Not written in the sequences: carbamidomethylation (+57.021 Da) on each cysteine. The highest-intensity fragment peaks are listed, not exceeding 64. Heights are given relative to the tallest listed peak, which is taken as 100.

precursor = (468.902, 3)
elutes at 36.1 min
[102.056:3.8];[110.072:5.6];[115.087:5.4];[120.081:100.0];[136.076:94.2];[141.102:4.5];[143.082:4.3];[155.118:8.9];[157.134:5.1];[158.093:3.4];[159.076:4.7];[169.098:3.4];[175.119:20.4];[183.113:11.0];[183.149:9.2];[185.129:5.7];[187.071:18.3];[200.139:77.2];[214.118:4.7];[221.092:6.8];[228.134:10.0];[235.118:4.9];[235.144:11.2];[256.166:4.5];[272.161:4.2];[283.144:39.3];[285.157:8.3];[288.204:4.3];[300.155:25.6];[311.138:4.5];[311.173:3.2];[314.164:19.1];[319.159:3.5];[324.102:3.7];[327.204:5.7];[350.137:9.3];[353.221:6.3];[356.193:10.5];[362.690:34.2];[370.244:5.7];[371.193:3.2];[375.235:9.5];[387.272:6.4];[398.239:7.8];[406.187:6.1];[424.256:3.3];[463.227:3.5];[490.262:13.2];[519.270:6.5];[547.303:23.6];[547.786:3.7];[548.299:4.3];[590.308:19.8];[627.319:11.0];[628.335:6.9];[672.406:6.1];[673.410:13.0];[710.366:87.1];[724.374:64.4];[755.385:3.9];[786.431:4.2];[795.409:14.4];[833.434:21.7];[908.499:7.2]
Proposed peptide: FYGELAPHDLSR
Confidence: almost certain
Share of listed intensity explained: 57%
Backbone bonds with an ion: 9 of 11
Source protein: Uncharacterized protein (FRAAL5888, Q0RDF6)
Residues: 241-252
Organism: Frankia alni
Order not fixed by the main ion series: F1-Y2, L10-S11
Peak labels:
mz,ion
120.081,immonium F
136.076,immonium Y
724.374,y6
283.144,a2
362.690,y6++
300.155,GEL internal
175.119,y1
314.164,y5++
187.071,GE internal
795.409,y7
490.262,y4
627.319,y5
375.235,y3
350.137,YGE internal
908.499,y8
221.092,YG internal
519.270,y9++
185.129,LA internal
110.072,immonium H
157.134,LA-CO internal
235.118,PH internal
159.076,GE-CO internal
311.138,b2
141.102,AP-CO internal
102.056,immonium E
547.786,y10++
463.227,precursor-NH3+++
158.093,y1-NH3
169.098,AP internal
371.193,GELA internal

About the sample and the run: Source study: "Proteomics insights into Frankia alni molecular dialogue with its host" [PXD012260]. Sample species: Frankia alni ACN14a. Sample conditions: strain: ACN14a. The enzyme used for digestion was trypsin. Spectra from Q Exactive.